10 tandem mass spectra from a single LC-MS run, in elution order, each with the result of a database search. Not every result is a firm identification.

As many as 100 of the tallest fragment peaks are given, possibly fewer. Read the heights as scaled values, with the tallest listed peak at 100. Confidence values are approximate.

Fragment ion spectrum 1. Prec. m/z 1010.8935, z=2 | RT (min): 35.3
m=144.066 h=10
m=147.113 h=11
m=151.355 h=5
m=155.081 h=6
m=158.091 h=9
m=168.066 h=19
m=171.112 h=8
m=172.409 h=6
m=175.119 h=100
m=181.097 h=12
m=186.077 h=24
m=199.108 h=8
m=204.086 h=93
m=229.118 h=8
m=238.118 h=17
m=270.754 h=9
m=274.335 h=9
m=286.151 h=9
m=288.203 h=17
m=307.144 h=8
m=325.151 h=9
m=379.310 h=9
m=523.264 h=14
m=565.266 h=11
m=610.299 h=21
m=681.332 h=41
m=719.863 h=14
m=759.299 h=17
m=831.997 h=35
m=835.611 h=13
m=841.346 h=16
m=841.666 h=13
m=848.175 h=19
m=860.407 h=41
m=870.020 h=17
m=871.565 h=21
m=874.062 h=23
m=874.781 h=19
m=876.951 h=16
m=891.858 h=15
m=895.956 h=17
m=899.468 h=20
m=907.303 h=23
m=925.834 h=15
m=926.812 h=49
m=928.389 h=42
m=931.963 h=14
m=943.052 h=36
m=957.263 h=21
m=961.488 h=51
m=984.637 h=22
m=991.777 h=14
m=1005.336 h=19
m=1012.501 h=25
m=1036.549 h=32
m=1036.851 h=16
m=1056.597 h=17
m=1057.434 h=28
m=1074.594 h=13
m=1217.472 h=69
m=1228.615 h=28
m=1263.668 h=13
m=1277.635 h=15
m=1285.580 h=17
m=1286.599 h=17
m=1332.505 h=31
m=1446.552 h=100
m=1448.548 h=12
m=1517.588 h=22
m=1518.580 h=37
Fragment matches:
y1 +R	175.119
y4 +GYQ	523.264
y5 +S	610.299
y6 +A	681.332
y7 +C(+57.02)	841.346
y8 +S	928.389
y9 +E	1057.434
y10 +C(+57.02)	1217.472
y11 +D	1332.505
y12 +N	1446.552
y13 +A	1517.588
y13^2+	759.299
y1-17	158.091
y2-17	286.151
y13 M+1	1518.580
Suggested sequence: C(+57.02)SGPTANDC(+57.02)ESC(+57.02)ASGYQR at M+1 (0.90)
Mods: carbamidomethylation on C1, carbamidomethylation on C9 and carbamidomethylation on C12
Chemical formula: C76H118N26O33S3
Backbone bonds with an ion: 11 of 17
Residues the ladder does not order: C1-T5, G15-Q17

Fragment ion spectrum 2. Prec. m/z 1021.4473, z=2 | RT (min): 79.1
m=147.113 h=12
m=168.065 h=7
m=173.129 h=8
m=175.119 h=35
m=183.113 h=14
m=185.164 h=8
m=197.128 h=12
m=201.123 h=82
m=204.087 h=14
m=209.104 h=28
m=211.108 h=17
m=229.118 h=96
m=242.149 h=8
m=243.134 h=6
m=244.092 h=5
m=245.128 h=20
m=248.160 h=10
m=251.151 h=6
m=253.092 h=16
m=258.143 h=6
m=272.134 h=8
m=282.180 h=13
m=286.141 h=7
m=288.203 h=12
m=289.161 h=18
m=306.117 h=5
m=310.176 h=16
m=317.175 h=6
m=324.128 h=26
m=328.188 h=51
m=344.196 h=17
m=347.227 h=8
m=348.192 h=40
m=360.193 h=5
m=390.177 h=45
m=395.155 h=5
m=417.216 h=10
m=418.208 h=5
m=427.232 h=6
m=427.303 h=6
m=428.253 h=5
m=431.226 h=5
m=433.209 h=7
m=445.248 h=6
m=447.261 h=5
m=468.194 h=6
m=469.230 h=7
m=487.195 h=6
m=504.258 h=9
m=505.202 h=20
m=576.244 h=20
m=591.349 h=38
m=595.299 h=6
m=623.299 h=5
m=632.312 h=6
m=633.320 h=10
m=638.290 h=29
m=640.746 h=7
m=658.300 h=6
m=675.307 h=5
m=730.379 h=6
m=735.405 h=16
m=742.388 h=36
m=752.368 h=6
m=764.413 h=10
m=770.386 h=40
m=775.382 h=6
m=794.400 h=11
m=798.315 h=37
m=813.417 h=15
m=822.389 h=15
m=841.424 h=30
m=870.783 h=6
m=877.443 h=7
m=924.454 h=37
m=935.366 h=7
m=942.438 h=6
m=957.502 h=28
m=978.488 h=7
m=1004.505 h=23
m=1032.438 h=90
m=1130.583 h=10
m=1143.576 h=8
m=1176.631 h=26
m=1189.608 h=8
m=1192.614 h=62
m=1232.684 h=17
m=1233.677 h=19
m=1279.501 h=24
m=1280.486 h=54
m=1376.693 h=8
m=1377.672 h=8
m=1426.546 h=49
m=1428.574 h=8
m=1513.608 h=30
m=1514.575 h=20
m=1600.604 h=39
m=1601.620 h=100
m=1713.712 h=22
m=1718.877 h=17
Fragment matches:
y1 +R	175.119
y2 +N	289.161
y3 +E	418.208
y5 +GY	638.290
y6 +C(+57.02)	798.315
y7 +H	935.366
y8 +P	1032.438
y10 +SC(+57.02)	1279.501
y11 +F	1426.546
y12 +S	1513.608
y13 +S	1600.604
y14 +I	1713.712
b2 +EV	229.118
b3 +V	328.188
y2-17	272.134
b2-18	211.108
b3-18	310.176
a2	201.123
y13 M+1	1601.620
Suggested sequence: EVVISSFSC(+57.02)PHC(+57.02)GYENR at M+1 (0.99)
Mods: carbamidomethylation on C9 and carbamidomethylation on C12
Chemical formula: C86H129N25O29S2
Backbone bonds with an ion: 13 of 16
Residues the ladder does not order: E1-V2, S8-C9, G13-Y14

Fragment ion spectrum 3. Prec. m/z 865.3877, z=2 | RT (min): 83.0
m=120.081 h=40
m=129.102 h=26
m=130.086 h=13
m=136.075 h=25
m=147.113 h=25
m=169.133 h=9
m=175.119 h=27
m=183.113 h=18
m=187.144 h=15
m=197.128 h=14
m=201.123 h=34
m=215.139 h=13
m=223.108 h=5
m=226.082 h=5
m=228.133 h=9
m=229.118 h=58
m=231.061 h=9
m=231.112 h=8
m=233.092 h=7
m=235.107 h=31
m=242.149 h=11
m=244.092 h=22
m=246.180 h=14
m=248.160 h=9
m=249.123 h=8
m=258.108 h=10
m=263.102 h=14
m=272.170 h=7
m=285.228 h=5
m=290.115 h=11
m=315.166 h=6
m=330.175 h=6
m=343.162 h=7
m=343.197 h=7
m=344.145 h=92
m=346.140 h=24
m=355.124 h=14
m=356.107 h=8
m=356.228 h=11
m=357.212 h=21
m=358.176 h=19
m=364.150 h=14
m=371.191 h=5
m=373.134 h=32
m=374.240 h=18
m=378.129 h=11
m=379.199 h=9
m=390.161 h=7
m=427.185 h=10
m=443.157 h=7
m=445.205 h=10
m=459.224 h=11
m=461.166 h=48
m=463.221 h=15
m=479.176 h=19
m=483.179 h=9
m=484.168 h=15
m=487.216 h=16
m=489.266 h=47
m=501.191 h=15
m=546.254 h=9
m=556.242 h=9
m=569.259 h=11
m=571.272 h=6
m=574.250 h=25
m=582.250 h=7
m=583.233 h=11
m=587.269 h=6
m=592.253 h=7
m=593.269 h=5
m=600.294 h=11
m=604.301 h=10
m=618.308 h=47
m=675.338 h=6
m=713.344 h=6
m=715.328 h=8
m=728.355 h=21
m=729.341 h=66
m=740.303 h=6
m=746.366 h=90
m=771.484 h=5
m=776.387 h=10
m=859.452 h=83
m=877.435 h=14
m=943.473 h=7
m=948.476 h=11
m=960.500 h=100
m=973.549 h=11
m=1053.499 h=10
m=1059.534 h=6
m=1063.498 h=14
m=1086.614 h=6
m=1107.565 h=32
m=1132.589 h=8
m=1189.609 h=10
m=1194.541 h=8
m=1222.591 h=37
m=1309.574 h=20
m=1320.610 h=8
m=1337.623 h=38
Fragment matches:
y1 +R	175.119
y5	604.301
y6 +A	675.338
y7 +T	776.387
y8 +T	877.435
y9 +A	948.476
y10 +N(+0.98)	1063.498
y11 +M	1194.541
y12 +D	1309.574
b2-18	233.092
b3-18	290.115
a2	223.108
immonium Y	136.075
Suggested sequence: YSGIDMN(+0.98)ATTASVQDR (0.90)
Mods: deamidation on N7
Chemical formula: C70H112N20O29S
Backbone bonds with an ion: 9 of 15
Residues the ladder does not order: Y1-I4, S12-D15

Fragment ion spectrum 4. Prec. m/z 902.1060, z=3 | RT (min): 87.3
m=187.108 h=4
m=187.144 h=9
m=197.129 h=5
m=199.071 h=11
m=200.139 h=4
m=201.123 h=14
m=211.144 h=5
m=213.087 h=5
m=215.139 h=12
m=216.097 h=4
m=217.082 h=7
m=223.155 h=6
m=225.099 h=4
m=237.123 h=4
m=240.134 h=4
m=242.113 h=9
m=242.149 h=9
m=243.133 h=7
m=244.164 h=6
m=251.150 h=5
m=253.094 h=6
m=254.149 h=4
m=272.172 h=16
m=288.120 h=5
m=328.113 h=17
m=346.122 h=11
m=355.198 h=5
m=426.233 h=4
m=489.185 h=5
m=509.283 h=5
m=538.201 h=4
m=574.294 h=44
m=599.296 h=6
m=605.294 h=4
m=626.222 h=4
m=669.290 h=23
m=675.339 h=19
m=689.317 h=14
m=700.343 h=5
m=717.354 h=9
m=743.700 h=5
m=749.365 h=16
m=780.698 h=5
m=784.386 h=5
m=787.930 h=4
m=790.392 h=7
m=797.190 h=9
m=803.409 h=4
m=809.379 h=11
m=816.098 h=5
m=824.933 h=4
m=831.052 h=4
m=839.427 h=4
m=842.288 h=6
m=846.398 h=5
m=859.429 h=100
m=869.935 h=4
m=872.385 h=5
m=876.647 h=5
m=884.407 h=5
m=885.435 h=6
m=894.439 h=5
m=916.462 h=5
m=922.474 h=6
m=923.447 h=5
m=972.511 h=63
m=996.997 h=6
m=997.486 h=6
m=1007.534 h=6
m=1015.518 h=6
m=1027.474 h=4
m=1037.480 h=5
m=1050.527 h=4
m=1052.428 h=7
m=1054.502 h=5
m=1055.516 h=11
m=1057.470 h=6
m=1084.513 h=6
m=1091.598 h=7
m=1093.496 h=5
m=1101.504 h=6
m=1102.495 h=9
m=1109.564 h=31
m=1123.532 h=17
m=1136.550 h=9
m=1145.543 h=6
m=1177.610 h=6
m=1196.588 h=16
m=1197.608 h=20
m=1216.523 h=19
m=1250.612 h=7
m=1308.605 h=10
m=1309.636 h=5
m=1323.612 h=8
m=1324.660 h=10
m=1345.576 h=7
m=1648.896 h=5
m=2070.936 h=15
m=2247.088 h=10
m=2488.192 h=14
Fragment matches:
y2 +PR	272.172
y5 +SQS	574.294
y6 +D	689.317
y8 +GL	859.429
y9 +L	972.511
y10 +H	1109.564
y11 +S	1196.588
y12 +Q	1324.660
y18^2+	996.997
y19^2+ +D	1054.502
b2 +IT	215.139
y7-18	784.386
b2-18	197.129
a2	187.144
internal ESE-18	328.113
internal ESE	346.122
internal PM(+15.99)HDE	626.222
Suggested sequence: ITPM(+15.99)HDESEPILQSHLGLDSQSPR at M+1 (0.45); or ITPM(+15.99)HDESEPILQ(+0.98)SHLGLDSQSPR (0.25); or ITP(+15.99)MHDESEPILQSHLGLDSQSPR at M+1 (0.15)

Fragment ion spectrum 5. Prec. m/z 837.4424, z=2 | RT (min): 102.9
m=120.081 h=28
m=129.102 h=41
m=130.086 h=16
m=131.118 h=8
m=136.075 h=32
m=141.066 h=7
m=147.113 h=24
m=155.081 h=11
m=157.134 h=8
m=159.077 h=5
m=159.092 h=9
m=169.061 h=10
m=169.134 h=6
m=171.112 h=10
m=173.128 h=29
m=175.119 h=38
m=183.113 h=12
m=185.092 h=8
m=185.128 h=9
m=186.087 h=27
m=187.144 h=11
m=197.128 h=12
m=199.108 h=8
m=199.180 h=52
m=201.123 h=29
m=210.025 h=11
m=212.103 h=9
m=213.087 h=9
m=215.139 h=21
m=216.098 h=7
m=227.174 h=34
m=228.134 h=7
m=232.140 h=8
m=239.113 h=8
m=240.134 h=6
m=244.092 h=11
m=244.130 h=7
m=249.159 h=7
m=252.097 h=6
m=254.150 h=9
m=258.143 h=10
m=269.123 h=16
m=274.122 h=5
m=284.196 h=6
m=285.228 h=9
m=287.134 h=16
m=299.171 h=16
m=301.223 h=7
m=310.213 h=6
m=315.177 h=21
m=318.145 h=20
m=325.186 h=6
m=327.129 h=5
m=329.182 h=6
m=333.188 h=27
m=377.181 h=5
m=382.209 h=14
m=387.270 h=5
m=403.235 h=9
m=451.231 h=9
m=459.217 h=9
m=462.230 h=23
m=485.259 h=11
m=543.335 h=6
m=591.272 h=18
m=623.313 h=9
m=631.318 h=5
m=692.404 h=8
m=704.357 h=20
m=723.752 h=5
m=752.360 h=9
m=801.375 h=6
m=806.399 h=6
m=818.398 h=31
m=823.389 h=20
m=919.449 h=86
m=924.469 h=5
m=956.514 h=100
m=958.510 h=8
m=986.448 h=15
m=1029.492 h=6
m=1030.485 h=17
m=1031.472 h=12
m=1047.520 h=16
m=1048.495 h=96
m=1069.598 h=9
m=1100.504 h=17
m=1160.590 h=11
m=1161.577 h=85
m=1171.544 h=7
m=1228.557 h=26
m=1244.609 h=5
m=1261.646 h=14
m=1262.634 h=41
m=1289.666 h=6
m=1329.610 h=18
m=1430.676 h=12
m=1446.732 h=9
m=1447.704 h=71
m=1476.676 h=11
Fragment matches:
y1 +R	175.119
y2 +G	232.140
y3 +T	333.188
y4 +E	462.230
y5 +E	591.272
y6 +L	704.357
y7 +N	818.398
y8 +T	919.449
y9 +Q(+0.98)	1048.495
y10 +L	1161.577
y11 +T	1262.634
y13 +GQ	1447.704
b2 +IL	227.174
b3 +G	284.196
y3-18	315.177
y7-17	801.375
y9-18	1030.485
y9-17	1031.472
y11-18	1244.609
y13-17	1430.676
a2	199.180
internal TG-18	141.066
internal TG	159.077
internal LG	171.112
internal GQ	186.087
internal TL-28	187.144
internal TL-18	197.128
internal TL	215.139
internal TN	216.098
internal NL	228.134
internal GQT-18	269.123
internal GQT	287.134
internal LGQ	299.171
internal TNL	329.182
Suggested sequence: ILGQTLQ(+0.98)TNLEETGR (0.80); or ILGQ(+0.98)TLQTNLEETGR (0.15)
Localization is not certain.

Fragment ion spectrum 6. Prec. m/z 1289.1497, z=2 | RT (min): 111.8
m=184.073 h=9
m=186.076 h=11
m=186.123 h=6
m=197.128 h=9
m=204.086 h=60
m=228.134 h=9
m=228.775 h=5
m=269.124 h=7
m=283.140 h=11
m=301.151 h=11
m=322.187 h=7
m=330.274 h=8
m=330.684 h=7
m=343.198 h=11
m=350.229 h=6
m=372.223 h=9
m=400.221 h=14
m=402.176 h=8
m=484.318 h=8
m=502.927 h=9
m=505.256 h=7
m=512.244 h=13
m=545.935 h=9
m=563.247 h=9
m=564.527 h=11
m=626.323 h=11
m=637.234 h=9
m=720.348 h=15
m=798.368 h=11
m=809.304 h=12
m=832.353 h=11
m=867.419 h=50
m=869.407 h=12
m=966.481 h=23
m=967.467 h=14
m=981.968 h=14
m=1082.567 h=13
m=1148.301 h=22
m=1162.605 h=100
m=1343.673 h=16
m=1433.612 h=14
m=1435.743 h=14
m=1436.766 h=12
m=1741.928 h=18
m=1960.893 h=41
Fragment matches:
y5	505.256
y7 +SQ	720.348
y8 +F	867.419
y9 +V	966.481
y11 +PV	1162.605
b3 +VSN	301.151
b4 +V	400.221
b3-18	283.140
b8-17	798.368
a4	372.223
Suggested sequence: VSNVQGTEINATAEPVVFSQEASAK at M+1 (0.85); or something else (0.15)
Mods: none
Chemical formula: C110H178N30O41
Backbone bonds with an ion: 7 of 24
Residues the ladder does not order: V1-N3, Q5-E14, P15-V16, S19-Q20, E21-K25

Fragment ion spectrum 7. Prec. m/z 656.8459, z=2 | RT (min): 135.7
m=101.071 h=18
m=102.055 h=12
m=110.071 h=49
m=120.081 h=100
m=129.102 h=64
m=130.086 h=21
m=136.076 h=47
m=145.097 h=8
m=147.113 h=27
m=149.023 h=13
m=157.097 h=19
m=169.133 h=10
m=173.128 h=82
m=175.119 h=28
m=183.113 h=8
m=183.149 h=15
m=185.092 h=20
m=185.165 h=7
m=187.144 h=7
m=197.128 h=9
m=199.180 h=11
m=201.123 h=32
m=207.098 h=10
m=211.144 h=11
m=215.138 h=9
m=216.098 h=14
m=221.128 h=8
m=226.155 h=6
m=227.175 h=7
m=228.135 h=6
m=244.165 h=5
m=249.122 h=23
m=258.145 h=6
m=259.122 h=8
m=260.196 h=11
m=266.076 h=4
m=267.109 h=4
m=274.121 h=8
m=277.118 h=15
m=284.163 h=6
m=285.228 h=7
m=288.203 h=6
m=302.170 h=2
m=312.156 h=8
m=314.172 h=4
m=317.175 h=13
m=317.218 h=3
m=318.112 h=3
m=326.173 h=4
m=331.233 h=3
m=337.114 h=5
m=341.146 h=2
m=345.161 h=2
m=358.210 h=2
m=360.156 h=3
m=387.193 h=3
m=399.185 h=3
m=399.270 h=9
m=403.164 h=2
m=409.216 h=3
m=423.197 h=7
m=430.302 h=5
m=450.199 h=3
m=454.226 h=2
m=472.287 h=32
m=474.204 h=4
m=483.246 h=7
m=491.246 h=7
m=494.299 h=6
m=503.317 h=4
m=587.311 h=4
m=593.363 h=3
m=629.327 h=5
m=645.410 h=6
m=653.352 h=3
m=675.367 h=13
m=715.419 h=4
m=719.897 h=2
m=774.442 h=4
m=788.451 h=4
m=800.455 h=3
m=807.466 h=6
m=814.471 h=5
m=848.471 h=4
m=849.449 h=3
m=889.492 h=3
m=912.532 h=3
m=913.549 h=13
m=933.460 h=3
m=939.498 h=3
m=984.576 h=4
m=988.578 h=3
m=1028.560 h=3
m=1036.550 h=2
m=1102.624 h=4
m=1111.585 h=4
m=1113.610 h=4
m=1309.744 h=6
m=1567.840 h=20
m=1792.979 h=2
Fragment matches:
y1 +K	147.113
y2 +I	260.196
y5 +GSV	503.317
y7 +GN(+0.98)	675.367
y8 +I	788.451
y9 +T	889.492
b2 +FE	277.118
y1-18	129.102
y1-17	130.086
a2	249.122
internal EFTI	491.246
immonium E	102.055
immonium F	120.081
Suggested sequence: FEFTIGN(+0.98)GSVIK (0.85); or something else (0.15)
Mods: deamidation on N7
Chemical formula: C61H93N13O19
Backbone bonds with an ion: 7 of 11
Residues the ladder does not order: F1-E2, G6-N7, G8-V10

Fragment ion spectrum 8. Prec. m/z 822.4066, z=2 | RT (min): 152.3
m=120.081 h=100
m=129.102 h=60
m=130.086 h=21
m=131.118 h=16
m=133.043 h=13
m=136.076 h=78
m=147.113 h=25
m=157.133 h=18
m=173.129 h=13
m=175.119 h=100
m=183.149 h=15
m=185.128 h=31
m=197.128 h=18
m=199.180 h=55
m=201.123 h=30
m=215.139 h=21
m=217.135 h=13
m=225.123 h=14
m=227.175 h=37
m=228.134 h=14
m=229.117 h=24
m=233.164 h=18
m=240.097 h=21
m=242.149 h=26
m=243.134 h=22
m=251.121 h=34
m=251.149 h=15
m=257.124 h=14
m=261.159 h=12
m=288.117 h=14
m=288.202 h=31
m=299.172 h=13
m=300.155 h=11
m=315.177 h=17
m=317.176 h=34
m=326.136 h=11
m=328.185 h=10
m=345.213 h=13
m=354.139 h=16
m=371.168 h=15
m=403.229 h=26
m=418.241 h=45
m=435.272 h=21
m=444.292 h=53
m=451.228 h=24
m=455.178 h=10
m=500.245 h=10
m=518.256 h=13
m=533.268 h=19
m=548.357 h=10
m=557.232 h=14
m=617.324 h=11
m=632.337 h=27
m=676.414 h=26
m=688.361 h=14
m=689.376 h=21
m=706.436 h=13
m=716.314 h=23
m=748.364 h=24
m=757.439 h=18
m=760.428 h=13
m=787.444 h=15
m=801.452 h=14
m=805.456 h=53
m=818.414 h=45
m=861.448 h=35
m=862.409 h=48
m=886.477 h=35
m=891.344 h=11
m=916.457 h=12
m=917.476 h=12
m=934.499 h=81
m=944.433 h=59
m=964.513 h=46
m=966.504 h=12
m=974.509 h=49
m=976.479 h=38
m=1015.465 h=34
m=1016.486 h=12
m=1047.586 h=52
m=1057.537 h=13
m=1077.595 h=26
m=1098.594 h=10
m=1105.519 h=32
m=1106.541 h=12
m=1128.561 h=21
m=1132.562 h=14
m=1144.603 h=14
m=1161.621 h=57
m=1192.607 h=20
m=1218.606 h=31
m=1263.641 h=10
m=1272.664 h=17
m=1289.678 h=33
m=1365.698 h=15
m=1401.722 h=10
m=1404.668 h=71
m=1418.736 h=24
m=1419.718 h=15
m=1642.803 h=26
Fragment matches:
y1 +R	175.119
y2 +I	288.202
y4 +GV	444.292
y6 +ED	688.361
y7 +I	801.452
y8 +Y	964.513
y9 +I	1077.595
y10 +D	1192.607
y11 +A	1263.641
y11^2+	632.337
a2	251.121
precursor	1642.803
internal TAD	288.117
internal ADI	300.155
immonium F	120.081
immonium Y	136.076
Suggested sequence: MFTADIYIEDGVIR at M+1 (0.99)
Mods: none
Chemical formula: C74H115N17O23S
Backbone bonds with an ion: 9 of 13
Residues the ladder does not order: M1-T3, E9-D10, G11-V12

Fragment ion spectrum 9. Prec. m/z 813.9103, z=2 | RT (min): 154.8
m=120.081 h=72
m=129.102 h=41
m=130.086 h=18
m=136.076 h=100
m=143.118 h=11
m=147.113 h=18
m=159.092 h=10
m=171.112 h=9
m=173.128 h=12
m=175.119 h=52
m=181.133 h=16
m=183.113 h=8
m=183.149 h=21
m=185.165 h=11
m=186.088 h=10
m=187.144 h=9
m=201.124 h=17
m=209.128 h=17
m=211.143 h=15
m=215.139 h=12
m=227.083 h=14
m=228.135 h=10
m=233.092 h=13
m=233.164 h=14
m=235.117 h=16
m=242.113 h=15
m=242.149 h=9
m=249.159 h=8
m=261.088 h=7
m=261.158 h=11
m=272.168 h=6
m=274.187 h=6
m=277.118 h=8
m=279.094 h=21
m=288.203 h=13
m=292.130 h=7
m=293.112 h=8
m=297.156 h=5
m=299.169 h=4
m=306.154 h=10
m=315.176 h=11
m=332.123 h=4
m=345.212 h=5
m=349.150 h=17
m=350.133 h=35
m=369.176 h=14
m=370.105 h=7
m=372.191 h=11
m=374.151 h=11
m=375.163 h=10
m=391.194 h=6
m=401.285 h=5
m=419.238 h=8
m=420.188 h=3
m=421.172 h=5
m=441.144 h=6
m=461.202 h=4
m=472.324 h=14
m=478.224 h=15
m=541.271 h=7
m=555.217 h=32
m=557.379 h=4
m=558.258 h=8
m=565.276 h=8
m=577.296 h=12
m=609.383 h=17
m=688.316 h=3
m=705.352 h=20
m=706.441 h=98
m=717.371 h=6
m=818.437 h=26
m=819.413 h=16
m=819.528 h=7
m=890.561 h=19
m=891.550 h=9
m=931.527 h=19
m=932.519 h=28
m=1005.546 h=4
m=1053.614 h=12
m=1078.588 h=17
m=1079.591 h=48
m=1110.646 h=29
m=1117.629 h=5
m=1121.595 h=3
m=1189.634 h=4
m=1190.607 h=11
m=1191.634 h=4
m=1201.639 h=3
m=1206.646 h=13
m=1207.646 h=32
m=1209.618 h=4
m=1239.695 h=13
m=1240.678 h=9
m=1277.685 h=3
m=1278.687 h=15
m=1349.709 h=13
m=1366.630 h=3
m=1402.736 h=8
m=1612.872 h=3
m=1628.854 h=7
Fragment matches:
y1 +R	175.119
y3 +SE	391.194
y4 +S	478.224
y5 +V	577.296
y6 +Q	705.352
y7 +L	818.437
y8 +L	931.527
y9 +F	1078.588
y10 +Q	1206.646
y11 +A	1277.685
b2 +YN(+0.98)	279.094
b3 +A	350.133
b4 +A	421.172
y4-17	461.202
b2-18	261.088
b3-18	332.123
immonium F	120.081
immonium Y	136.076
Suggested sequence: YN(+0.98)AAQFLLQVSSER (0.50); or YNAAQ(+0.98)FLLQVSSER (0.50)
Localization is not certain.

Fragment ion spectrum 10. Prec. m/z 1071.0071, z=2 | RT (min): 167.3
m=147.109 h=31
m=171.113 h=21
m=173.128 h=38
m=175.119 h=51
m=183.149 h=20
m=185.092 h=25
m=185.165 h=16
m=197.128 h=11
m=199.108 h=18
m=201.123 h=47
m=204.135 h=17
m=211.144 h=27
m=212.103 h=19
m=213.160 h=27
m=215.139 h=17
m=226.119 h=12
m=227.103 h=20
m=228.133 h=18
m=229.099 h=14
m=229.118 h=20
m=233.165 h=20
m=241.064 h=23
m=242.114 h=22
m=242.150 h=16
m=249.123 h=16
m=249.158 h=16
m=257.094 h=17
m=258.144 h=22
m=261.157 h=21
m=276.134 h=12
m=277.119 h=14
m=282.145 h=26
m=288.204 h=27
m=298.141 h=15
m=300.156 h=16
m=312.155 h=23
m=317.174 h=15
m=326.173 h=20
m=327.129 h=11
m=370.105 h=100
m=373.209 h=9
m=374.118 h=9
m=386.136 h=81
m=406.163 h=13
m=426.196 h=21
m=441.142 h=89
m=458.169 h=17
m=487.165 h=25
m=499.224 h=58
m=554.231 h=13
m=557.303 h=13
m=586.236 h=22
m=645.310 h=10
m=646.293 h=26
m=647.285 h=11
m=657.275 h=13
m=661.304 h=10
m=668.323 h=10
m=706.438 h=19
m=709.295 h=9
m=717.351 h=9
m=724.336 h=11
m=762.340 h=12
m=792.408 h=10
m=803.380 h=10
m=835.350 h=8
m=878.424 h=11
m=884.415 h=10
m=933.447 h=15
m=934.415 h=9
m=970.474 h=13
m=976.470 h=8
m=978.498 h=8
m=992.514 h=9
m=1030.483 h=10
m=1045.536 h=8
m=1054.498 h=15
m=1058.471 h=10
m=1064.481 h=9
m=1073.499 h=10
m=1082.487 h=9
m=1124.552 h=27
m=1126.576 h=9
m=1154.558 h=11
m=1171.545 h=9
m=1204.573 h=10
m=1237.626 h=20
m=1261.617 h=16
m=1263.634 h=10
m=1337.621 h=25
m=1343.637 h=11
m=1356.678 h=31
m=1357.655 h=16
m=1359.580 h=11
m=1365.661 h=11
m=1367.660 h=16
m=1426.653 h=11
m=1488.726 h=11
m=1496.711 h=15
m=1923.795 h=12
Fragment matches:
y9	1124.552
y10 +I	1237.626
b2 +C(+39.99)I	257.094
b3 +E	386.136
b4 +L	499.224
b5 +F	646.293
a2	229.099
Suggested sequence: C(+39.99)IELFEEIAEDKENYKK (0.40); or something else (0.60)

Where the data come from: The sample was sourced from Schistosoma mansoni. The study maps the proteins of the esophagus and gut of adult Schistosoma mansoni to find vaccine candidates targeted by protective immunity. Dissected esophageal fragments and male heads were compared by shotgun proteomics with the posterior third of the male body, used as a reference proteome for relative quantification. The sample: material: male posterior third (back end); time: adult, 45 days after mouse infection; sex: male. Digestion: trypsin.